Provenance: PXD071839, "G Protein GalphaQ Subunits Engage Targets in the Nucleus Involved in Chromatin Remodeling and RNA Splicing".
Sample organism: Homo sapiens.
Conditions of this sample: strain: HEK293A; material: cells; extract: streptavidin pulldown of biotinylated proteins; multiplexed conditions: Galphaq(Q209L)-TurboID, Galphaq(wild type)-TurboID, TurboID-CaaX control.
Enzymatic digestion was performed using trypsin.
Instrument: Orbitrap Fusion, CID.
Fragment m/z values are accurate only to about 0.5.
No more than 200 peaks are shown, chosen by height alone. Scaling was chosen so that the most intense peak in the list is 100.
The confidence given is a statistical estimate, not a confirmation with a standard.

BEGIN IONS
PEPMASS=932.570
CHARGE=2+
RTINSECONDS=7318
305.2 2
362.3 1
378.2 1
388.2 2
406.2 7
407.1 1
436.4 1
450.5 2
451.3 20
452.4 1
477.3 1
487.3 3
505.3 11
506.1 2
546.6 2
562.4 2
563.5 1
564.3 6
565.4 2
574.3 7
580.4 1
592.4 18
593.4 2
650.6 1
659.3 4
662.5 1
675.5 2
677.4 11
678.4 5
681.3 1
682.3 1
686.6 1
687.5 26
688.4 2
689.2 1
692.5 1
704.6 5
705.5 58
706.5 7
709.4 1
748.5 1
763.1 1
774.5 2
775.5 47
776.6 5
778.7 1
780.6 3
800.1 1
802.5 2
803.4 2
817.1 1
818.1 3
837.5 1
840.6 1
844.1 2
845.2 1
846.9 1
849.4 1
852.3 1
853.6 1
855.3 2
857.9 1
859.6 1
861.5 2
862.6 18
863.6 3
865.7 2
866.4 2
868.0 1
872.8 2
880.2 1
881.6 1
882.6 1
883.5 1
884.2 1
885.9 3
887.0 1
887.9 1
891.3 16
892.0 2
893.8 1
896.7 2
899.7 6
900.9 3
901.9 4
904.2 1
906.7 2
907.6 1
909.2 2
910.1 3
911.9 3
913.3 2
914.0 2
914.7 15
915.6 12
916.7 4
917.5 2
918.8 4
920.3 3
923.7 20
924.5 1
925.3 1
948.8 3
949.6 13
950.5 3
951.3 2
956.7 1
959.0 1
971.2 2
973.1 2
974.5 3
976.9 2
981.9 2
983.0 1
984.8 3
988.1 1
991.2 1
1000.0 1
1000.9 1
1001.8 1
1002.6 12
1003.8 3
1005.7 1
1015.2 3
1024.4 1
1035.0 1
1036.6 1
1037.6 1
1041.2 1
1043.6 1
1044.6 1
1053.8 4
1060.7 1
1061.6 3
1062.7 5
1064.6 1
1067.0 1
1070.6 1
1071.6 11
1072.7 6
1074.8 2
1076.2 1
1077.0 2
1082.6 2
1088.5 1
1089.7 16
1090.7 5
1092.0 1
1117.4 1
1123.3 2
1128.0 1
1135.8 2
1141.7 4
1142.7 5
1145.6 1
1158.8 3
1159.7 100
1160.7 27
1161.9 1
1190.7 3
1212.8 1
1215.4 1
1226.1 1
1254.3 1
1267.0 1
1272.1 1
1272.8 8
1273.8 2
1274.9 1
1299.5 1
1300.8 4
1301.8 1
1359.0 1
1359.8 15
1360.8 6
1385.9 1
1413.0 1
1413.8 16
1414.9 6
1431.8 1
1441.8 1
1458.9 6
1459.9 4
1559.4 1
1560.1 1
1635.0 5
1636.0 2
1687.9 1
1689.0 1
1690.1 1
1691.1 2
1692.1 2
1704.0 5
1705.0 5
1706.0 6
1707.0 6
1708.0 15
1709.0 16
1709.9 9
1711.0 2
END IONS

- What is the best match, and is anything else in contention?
  (+304.21)-TVSLPLSSPNIK(+304.21) (near certain, 99%)

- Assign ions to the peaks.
  y8 1159.7 | b4 705.5 | y4 775.5 | y8 M+1 1160.7 | b4-18 687.5 | y1 451.3 | parent-18(2+) 923.7 | y5 862.6 | b3 592.4 | b8 1089.7 | b11 1413.8 | y10 1359.8 | y6 949.6 | b7 1002.6 | b8-18 1071.6 | b2 505.3 | a4 677.4 | y9 1272.8 | b4 M+1 706.5 | b3-18 574.3 | b1 406.2 | y11 1458.9 | b8-18 M+1 1072.7 | y10 M+1 1360.8 | b11 M+1 1414.9 | y8-17 1142.7 | y4 M+1 776.6 | y3 678.4 | b8 M+1 1090.7 | y7 1062.7 | b10 1300.8 | y8-18 1141.7 | y11 M+1 1459.9 | a9 1158.8 | y5 M+1 863.6 | y6 M+1 950.5 | b2-18 487.3 | a5 774.5 | b5 802.5 | b3 M+1 593.4 | y9 M+1 1273.8 | b2 M+1 506.1 | y1 M+1 452.4 | b10 M+1 1301.8 | b1 M+1 407.1

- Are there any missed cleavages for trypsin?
  None were missed.

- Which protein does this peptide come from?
  Ankyrin repeat and KH domain-containing protein 1 (ANKHD1, Q8IWZ3), residues 1663 to 1674.